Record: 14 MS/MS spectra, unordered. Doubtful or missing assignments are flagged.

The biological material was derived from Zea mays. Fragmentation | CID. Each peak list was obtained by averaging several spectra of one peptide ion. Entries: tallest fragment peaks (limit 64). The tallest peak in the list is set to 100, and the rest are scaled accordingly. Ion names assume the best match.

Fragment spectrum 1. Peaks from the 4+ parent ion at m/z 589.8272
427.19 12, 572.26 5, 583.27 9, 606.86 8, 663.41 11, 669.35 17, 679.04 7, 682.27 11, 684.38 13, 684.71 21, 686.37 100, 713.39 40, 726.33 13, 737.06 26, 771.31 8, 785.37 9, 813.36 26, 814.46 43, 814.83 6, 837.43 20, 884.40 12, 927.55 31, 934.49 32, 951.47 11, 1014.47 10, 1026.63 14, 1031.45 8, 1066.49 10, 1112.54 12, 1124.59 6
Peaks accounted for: y6 686.37, y7 +K 814.46, y8 +I 927.55, y11²⁺ +SVV 606.86, y12²⁺ +I 663.41, y18³⁺ 684.38, y19³⁺ +S 713.39, y20³⁺ +A 737.06, b9 1031.45, y6-NH3 669.35, int(PSNQ) 427.19, int(PDRDEL) 726.33, y18³⁺+i 684.71
Possible sequences:
  FASPDRDELISVVIKPSNQLK [0.90]

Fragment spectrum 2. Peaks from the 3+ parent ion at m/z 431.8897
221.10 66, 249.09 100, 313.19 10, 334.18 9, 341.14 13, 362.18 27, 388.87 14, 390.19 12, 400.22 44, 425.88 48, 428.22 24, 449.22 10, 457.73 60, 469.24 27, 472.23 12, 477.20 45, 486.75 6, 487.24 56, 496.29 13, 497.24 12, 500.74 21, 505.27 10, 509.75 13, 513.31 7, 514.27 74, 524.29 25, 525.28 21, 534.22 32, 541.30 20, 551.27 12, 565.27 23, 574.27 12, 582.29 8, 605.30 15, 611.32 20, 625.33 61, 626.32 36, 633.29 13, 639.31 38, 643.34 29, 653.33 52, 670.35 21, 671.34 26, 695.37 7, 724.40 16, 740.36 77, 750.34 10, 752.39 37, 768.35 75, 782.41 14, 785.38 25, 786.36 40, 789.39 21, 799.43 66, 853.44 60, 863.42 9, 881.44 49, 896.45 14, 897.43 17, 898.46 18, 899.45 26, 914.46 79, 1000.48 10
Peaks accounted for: y4 390.19, y5 +P 487.24, y6 +R 643.34, y8 +GV 799.43, y8²⁺ 400.22, y9 +D 914.46, y9²⁺ 457.73, y10²⁺ +L 514.27, y11³⁺ +H 388.87, b10²⁺ 509.75, b11²⁺ +E 574.27, y6-H2O 625.33, y7-H2O 724.40, y8-NH3 782.41, y9-H2O 896.45, y9-NH3 897.43, y10-H2O²⁺ 505.27, b2-H2O 249.09, b3-H2O 362.18, b4-H2O 477.20, b5-H2O 534.22, b6-H2O 633.29, b7-H2O 789.39, b9-H2O²⁺ 472.23, b10-H2O 1000.48, b10-H2O²⁺ 500.74, b11-H2O²⁺ 565.27, precursor-H2O³⁺ 425.88, int(GVR) 313.19, int(PGGE) 341.14, int(DGVR) 428.22, y6-H2O+i 626.32
Possible sequences:
  EHLDGVRPGGEK [0.99]

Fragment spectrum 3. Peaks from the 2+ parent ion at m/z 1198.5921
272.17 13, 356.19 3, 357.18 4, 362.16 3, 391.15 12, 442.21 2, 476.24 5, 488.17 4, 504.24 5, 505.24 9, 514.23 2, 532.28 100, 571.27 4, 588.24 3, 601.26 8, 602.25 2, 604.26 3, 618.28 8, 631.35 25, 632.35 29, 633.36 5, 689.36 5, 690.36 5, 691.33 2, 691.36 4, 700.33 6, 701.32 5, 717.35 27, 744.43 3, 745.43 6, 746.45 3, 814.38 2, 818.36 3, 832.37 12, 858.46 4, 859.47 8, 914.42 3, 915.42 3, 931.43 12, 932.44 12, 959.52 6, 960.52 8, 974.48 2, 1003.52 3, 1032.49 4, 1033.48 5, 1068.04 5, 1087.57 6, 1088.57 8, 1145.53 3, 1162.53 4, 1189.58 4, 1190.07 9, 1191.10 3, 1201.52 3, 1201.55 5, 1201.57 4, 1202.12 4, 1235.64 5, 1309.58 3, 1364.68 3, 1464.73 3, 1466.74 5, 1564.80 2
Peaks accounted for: y2 +PR 272.17, y4 +PY 532.28, y5 +V 631.35, y6 +L 744.43, y7 +N 858.46, y8 +T 959.52, y9 +Q(+0.98) 1088.57, y10 +F 1235.64, y11 +E 1364.68, y13 +VT 1564.80, y17²⁺ 1003.52, b4 391.15, b5 +I 504.24, b6 +N 618.28, b7 +V 717.35, b8 +D 832.37, b9 +V 931.43, b10 +T 1032.49, b6-NH3 601.26, b7-NH3 700.33, b8-H2O 814.38, b9-NH3 914.42, a5 476.24, a7 689.36, precursor-H2O²⁺ 1189.58, precursor-NH3²⁺ 1190.07, int(GAIN) 356.19, int(DGAI) 357.18, b7-NH3+i 701.32, b9-NH3+i 915.42, b9+i 932.44, b10+i 1033.48
Possible sequences:
  FDGAINVDVTEFQ(+0.98)TNLVPYPR [0.65]
  FDGAINVDVTEFQTN(+0.98)LVPYPR [0.30]
The peaks do not settle the modification site.

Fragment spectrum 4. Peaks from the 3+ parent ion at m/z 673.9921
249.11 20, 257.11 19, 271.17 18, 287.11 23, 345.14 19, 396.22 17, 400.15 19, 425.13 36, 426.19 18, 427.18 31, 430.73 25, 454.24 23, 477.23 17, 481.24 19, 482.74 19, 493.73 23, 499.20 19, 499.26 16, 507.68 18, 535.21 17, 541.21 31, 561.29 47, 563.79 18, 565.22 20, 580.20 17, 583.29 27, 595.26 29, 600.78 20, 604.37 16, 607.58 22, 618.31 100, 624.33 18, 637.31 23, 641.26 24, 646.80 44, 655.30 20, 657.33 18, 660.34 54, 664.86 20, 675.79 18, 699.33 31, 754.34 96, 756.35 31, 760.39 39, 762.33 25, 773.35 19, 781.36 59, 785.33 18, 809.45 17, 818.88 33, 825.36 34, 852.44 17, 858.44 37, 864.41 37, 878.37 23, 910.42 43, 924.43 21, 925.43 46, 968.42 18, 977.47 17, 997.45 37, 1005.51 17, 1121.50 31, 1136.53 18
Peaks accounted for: y5 561.29, y6 +G 618.31, y7 +Y 781.36, y8 +E 910.42, y9 +S 997.45, y15²⁺ 818.88, b8 825.36, b9 +V 924.43, y2-NH3 271.17, y12-H2O²⁺ 646.80, b5-NH3 481.24, b10-H2O 1005.51, int(PDDV) 427.18
Possible sequences:
  GNVINPDDVVSEYGADSLR [0.90]

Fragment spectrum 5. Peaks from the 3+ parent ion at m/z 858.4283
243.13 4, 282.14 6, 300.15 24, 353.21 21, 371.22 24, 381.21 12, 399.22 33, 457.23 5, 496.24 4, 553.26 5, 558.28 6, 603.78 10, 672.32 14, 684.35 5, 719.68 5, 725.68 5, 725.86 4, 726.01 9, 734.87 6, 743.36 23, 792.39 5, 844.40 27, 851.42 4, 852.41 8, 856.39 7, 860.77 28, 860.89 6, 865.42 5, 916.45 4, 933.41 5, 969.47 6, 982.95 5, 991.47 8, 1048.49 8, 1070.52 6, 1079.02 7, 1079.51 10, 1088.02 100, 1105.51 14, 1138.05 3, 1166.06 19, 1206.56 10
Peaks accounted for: y4 457.23, y5 +T 558.28, y6 +N 672.32, y7 +A 743.36, y8 +T 844.40, y9 +F 991.47, y9²⁺ 496.24, y10 +G 1048.49, y11 +G 1105.51, y11²⁺ 553.26, y12 +T 1206.56, y12²⁺ 603.78, y17²⁺ 933.41, y18²⁺ +V 982.95, y20²⁺ +PI 1088.02, b2 +EL 243.13, b3 +G 300.15, b4 +V 399.22, b12²⁺ 684.35, b13²⁺ +T 734.87, b16²⁺ +GGF 865.42, b22²⁺ 1166.06, y20-H2O²⁺ 1079.02, y20-NH3²⁺ 1079.51, b3-H2O 282.14, b4-H2O 381.21, b13-H2O²⁺ 725.86, a4 371.22, precursor-H2O³⁺ 852.41
Possible sequences:
  ELGVPIVMHDYLTGGFTANTTLSH [0.99]

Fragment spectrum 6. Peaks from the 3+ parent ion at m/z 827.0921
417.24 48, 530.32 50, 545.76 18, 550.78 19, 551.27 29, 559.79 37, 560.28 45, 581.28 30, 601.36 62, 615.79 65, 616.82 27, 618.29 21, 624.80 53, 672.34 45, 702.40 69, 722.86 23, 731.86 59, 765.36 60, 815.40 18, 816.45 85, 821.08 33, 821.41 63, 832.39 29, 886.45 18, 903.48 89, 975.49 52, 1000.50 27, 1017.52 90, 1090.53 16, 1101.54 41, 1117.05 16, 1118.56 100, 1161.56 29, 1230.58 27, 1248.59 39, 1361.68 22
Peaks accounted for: y3 +EIR 417.24, y4 +I 530.32, y5 +A 601.36, y6 +T 702.40, y7 +N 816.45, y8 +S 903.48, y9 +N 1017.52, y10 +T 1118.56, y10²⁺ 559.79, y20²⁺ 1117.05, b5 618.29, b6 +F 765.36, b8 +PI 975.49, b9 +N(+0.98) 1090.53, b9²⁺ 545.76, b10 +A 1161.56, b10²⁺ 581.28, b11 +S 1248.59, b11²⁺ 624.80, b12 +I 1361.68, b13²⁺ +T 731.86, b15²⁺ +NS 832.39, y8-NH3 886.45, y9-NH3 1000.50, y10-NH3 1101.54, y10-H2O²⁺ 550.78, y10-NH3²⁺ 551.27, b11-H2O 1230.58, b11-H2O²⁺ 615.79, b12-H2O²⁺ 672.34, b13-H2O²⁺ 722.86, precursor-H2O³⁺ 821.08, precursor-NH3³⁺ 821.41, y10²⁺+i 560.28
Possible sequences:
  FVYAHFPIN(+0.98)ASITNSNTAIEIR [0.99]

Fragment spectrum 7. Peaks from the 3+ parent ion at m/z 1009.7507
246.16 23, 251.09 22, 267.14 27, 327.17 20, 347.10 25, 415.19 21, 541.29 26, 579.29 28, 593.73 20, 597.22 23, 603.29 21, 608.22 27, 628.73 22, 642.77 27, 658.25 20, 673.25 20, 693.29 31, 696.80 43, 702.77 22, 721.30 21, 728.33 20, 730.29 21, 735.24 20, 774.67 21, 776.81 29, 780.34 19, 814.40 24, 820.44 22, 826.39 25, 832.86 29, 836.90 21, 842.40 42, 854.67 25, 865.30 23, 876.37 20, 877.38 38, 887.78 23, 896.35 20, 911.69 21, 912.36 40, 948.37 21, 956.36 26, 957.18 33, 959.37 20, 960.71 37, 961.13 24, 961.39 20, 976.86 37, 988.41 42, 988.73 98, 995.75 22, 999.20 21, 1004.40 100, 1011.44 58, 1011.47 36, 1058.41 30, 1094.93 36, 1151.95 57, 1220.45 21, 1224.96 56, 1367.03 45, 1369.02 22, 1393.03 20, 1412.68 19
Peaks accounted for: y8 842.40, y15²⁺ 832.86, y16²⁺ +S 876.37, y17²⁺ +C(+57.02) 956.36, y19²⁺ +GM(+15.99) 1058.41, y22²⁺ +M(+15.99)DA 1224.96, y25²⁺ +GNL 1367.03, y25³⁺ 911.69, y26³⁺ +F 960.71, b5 579.29, b8 +M(+15.99)DA 912.36, a2 267.14, precursor-CH4SO³⁺ 988.41, precursor-CH4SO³⁺+i 988.73
Possible sequences:
  FFGNLM(+15.99)DAGM(+15.99)C(+57.02)SIC(+57.02)GEESFGTGSDHIR [0.90]

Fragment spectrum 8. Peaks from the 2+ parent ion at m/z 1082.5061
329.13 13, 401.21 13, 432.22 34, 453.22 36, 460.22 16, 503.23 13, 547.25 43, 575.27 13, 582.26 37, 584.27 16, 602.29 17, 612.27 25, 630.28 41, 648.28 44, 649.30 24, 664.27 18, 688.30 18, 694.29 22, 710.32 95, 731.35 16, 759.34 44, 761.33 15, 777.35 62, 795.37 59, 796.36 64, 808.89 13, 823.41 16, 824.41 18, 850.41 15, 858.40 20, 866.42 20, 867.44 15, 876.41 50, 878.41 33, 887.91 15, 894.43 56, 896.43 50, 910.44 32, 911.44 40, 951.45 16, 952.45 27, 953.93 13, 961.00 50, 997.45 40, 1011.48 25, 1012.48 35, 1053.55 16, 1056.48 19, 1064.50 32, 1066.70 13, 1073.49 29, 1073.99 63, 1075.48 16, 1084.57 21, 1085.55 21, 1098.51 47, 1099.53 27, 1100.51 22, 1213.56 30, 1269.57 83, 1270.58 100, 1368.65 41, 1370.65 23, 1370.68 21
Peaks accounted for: y3 +MFR 453.22, y4 +E 582.26, y5 +Q 710.32, y6 +I 823.41, y7 +S 910.44, y8 +T 1011.48, y9 +S 1098.51, y10 +N(+0.98) 1213.56, y11 +G 1270.58, y17²⁺ 953.93, y18²⁺ +S 997.45, b5 460.22, b6 +S 547.25, b7 +T 648.28, b8 +F 795.37, b9 +V 894.43, b10 +G 951.45, b7-H2O 630.28, b8-H2O 777.35, b9-H2O 876.41, a5 432.22, a9 866.42, precursor-H2O²⁺ 1073.49, precursor-NH3²⁺ 1073.99, b7+i 649.30, a9+i 867.44, y9+i 1099.53, y9+2i 1100.51
Possible sequences:
  GLSMASTFVGN(+0.98)STSIQEMFR [0.99]

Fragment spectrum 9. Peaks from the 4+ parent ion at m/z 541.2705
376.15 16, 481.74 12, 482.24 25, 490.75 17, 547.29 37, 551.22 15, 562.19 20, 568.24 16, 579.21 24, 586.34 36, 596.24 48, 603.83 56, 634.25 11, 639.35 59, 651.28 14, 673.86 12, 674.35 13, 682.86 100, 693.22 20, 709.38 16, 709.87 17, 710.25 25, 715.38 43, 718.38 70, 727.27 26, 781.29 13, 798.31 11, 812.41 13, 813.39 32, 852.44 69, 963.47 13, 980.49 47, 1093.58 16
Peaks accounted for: y4 586.34, y5 +E 715.38, y6 +H 852.44, y7 +Q 980.49, y7²⁺ 490.75, y8 +I 1093.58, y8²⁺ 547.29, y9²⁺ +L 603.83, y10²⁺ +A 639.35, y11²⁺ +S 682.86, y12²⁺ +A 718.38, y14²⁺ +GM 812.41, b3 +FNN 376.15, b5 +YG 596.24, b6 +M 727.27, b7 +A 798.31, y7-NH3 963.47, y7-H2O²⁺ 481.74, y7-NH3²⁺ 482.24, y11-H2O²⁺ 673.86, y11-NH3²⁺ 674.35, y12-H2O²⁺ 709.38, y12-NH3²⁺ 709.87, b5-NH3 579.21, b6-NH3 710.25, b7-NH3 781.29, a5 568.24
Possible sequences:
  FNNYGMASALIQHEWRPK [0.99]

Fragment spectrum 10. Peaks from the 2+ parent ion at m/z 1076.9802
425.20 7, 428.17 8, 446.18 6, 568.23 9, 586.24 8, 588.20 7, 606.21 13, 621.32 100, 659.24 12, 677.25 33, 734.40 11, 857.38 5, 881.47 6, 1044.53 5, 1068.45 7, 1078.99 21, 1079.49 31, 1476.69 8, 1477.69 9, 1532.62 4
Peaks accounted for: y3 +YDK 425.20, y5 +PV 621.32, y6 +I 734.40, y7 +F 881.47, y8 +Y 1044.53, y12 1476.69, b4 446.18, b5 +C(+57.02) 606.21, b6 +A 677.25, b13 1532.62, b4-H2O 428.17, b5-H2O 588.20, b6-H2O 659.24, precursor-NH3²⁺ 1068.45, y12+i 1477.69
Possible sequences:
  ESTQC(+57.02)APN(+0.98)GYYFIPVYDK [0.90]

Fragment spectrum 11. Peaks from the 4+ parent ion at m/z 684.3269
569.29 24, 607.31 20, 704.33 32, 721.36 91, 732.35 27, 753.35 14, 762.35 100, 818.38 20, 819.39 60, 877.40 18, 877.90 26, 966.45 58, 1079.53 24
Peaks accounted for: y5 569.29, y6 +Y 732.35, y7 +S 819.39, y8 +F 966.45, y9 +I 1079.53, y13²⁺ 762.35, y15²⁺ +TE 877.40, b5 607.31, b6 +N 721.36, y13-H2O²⁺ 753.35, b6-NH3 704.33, y15²⁺+i 877.90
Possible sequences:
  FKPAYNPYTEPSMEIFSYHDGLK [0.90]

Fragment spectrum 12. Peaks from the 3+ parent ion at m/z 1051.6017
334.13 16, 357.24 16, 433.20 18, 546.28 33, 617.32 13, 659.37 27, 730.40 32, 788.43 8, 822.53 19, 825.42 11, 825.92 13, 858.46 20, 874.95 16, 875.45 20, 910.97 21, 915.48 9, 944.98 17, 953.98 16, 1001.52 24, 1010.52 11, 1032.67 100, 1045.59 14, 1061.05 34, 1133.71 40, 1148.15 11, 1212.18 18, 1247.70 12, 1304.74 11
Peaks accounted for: y3 +PIK 357.24, y8 822.53, y10 +PL 1032.67, y11 +T 1133.71, y24²⁺ 1148.15, y26²⁺ +GA 1212.18, y27²⁺ +A 1247.70, b3 +GFE 334.13, b4 +V 433.20, b5 +I 546.28, b6 +I 659.37, b7 +A 730.40, b9 +GA 858.46, b10 +G 915.48, b18²⁺ 825.42, b19²⁺ +V 874.95, b21²⁺ +AS 953.98, b22²⁺ +L 1010.52, b23²⁺ +T 1061.05, b21-H2O²⁺ 944.98, b22-H2O²⁺ 1001.52, precursor-H2O³⁺ 1045.59, b18²⁺+i 825.92, b19²⁺+i 875.45
Possible sequences:
  GFEVIIAGAGGAAHLPGMVASLTPLPVIGVPIK [0.90]

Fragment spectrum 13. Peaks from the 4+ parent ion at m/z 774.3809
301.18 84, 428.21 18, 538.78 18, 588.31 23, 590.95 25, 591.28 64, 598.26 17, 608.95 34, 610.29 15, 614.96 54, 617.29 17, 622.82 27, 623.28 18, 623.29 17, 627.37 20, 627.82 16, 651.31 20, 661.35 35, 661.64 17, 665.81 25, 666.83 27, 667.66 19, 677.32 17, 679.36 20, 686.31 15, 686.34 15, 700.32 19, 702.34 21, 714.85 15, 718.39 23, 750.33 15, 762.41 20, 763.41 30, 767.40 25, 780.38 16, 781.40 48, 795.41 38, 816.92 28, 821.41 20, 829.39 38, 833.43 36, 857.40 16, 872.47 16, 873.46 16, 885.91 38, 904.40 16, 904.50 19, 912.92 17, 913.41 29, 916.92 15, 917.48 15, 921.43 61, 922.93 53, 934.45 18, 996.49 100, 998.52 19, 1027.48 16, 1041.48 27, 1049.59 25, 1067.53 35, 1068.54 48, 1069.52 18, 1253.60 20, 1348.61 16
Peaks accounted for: y3 +PGK 301.18, y6 +NFV 661.35, y7 +T 762.41, y8 +A 833.43, y9 +Y 996.49, y10 +A 1067.53, y11 +W 1253.60, b14²⁺ 714.85, b17²⁺ +NNN 885.91, b18²⁺ +A 921.43, y17-H2O²⁺ 922.93, b18-NH3²⁺ 912.92, b20-NH3²⁺ 1041.48, int(PVNNNA) 610.29, b18-NH3²⁺+i 913.41
Possible sequences:
  GPVENLADHLADPVNNNAWAYATNFVPGK [0.90]

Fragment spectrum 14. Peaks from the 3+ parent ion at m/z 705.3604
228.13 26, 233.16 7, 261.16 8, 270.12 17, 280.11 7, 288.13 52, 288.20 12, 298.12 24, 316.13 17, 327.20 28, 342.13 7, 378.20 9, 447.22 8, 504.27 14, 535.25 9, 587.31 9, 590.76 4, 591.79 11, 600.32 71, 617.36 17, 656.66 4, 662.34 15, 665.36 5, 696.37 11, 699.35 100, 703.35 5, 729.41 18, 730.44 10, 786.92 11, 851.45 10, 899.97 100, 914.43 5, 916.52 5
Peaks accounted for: y2 +LR 288.20, y4 +SE 504.27, y5 +L 617.36, y6 +L 730.44, y7 +W 916.52, y9²⁺ +QE 587.31, y10²⁺ +R 665.36, y11²⁺ +K 729.41, y12²⁺ +D 786.92, y13²⁺ +E 851.45, y14²⁺ +P 899.97, y14³⁺ 600.32, y15³⁺ +W 662.34, b2 +EW 316.13, b8²⁺ 535.25, b2-H2O 298.12, b9-H2O²⁺ 590.76, a2 288.13, precursor-H2O³⁺ 699.35, int(PED) 342.13
Possible sequences:
  EWPEDKRQEWLLSELR [0.99]